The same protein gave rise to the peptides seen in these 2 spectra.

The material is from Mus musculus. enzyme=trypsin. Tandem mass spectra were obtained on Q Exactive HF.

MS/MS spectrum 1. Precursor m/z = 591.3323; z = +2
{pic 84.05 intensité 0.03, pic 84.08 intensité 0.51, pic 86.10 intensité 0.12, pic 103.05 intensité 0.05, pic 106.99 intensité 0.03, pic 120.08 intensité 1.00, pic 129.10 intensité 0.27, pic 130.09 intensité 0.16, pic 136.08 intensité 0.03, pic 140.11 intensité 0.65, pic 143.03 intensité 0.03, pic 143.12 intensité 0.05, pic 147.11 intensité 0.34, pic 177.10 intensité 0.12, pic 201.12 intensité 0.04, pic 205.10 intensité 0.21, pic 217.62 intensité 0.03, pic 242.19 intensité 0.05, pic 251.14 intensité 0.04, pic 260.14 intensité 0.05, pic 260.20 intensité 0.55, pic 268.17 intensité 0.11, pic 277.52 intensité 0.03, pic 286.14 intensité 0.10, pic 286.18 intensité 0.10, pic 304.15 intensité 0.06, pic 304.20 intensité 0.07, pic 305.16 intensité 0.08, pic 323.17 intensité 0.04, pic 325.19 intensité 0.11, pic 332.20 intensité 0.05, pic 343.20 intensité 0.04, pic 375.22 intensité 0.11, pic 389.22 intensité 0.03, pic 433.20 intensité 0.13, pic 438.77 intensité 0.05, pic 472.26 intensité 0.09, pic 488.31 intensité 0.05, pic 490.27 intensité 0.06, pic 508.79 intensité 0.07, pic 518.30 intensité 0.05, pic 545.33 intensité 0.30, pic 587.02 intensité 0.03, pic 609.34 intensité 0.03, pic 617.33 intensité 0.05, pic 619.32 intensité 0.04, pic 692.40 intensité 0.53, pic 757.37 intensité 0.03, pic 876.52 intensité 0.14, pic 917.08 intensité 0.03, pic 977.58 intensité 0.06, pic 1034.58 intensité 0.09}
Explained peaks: imm K-NH3 84.08; imm L/I 86.10; imm F 120.08; y1-H2O 129.10; y1-NH3 130.09; y1 147.11; a2 177.10; b2 205.10; y2-H2O 242.19; y2 260.20; internal-TK[+56.0262]-H2O 268.17; internal-GLD 286.14; internal-TK[+56.0262] 286.18; internal-K[+56.0262]F-CO 304.20; internal-GTK[+56.0262]-H2O 325.19; internal-K[+56.0262]F 332.20; internal-GTK[+56.0262] 343.20; y3 375.22; internal-K[+56.0262]FG 389.22; y7^2+ 438.77; b4-H2O 472.26; y4 488.31; b4 490.27; y9-H2O^2+ 508.79; y5 545.33; b5-H2O 619.32; y6 692.40; y7 876.52; y8 977.58; y9 1034.58
Best match: FGTK[+56.0262]FGLDLK [fairly confident, 90%]

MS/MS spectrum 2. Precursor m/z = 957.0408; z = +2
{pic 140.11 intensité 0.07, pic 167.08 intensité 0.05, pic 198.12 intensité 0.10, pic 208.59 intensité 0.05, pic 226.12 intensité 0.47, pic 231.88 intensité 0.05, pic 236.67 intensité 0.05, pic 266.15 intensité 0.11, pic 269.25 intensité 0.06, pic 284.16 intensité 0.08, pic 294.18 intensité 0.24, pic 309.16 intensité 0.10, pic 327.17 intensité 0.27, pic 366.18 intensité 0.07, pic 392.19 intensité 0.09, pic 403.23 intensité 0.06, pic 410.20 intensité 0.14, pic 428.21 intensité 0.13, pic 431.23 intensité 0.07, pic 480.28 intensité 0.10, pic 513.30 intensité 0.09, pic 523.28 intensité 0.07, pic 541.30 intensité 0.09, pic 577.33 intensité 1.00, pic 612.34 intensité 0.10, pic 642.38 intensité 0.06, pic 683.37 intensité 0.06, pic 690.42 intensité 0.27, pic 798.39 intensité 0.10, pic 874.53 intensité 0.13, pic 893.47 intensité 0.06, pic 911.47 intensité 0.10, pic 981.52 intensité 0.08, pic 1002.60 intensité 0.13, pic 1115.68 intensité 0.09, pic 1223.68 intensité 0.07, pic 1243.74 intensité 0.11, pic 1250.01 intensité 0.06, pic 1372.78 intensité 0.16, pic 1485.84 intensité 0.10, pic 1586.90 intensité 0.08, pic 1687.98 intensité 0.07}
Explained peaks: a2 198.12; b2 226.12; internal-PSV-H2O 266.15; internal-PSV 284.16; y2 294.18; b3-H2O 309.16; b3 327.17; b4-H2O 410.20; b4 428.21; internal-PSVF 431.23; y4 480.28; a5 513.30; b5-H2O 523.28; b5 541.30; y5 577.33; b10^2+ 612.34; y6 690.42; b7 798.39; y7 874.53; b8-H2O 893.47; b8 911.47; y8 1002.60; y9 1115.68; b10 1223.68; y10 1243.74; y11 1372.78; y12 1485.84; y13 1586.90; y14 1687.98
Best match: PQTTLEQLQK[+56.0262]LPSVFK [fairly confident, 90%]

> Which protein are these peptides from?
3-ketoacyl-CoA thiolase, mitochondrial (Acaa2, Q8BWT1).

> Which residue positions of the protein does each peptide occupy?
FGTKFGLDLK (134-143), PQTTLEQLQKLPSVFK (225-240).

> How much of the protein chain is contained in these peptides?
Covered: 26 of 397 residues = 7%.